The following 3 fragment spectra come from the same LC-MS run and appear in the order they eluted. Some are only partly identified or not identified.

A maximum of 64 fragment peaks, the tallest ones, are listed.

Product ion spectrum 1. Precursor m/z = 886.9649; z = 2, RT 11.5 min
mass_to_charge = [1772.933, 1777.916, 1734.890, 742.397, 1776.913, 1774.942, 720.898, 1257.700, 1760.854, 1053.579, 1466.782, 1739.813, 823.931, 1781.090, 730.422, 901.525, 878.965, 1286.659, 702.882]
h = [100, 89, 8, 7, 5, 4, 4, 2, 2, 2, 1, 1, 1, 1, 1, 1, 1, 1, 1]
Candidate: THFTSGGELDKLLAAGR
Match probability: 60%
Also possible: something else (40%)
Explained peaks: 1772.933 -> prec, 1286.659 -> b12

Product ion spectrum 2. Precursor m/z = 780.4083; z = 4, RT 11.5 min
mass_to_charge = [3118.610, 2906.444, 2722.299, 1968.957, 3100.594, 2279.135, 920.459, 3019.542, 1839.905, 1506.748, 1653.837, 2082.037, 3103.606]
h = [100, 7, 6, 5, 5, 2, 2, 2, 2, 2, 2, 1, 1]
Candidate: VLGKPQTDPTLEWFLSHC[+57.0215]HIHKYPSK
Match probability: 90%
Protein: cAMP-activated global transcriptional regulator CRP (crp, P0ACK0) | Residues: 2-27 | Residues the ladder does not order: G3-T10, L15-K26
Explained peaks: 3118.610 -> prec, 2906.444 -> y24, 1968.957 -> y15, 920.459 -> y14^2+, 3019.542 -> y25, 1839.905 -> y14, 1506.748 -> y12, 1653.837 -> y13, 2082.037 -> y16

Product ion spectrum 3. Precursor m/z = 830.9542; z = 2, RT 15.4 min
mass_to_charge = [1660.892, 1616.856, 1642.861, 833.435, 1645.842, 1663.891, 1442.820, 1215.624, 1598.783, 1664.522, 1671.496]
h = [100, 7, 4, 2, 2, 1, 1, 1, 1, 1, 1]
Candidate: MSSLKQDLQALLGKE
Match probability: 60%
Also possible: something else (40%)
Explained peaks: 1660.892 -> prec, 1442.820 -> y13, 1215.624 -> b11

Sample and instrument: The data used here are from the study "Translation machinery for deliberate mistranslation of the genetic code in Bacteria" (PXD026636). The sample was sourced from Escherichia coli. Experimental condition: material: affinity-purified GFP-mCherry reporter protein; extract: trypsin and chymotrypsin digest. The digestion used trypsin. MS instrument: timsTOF Pro.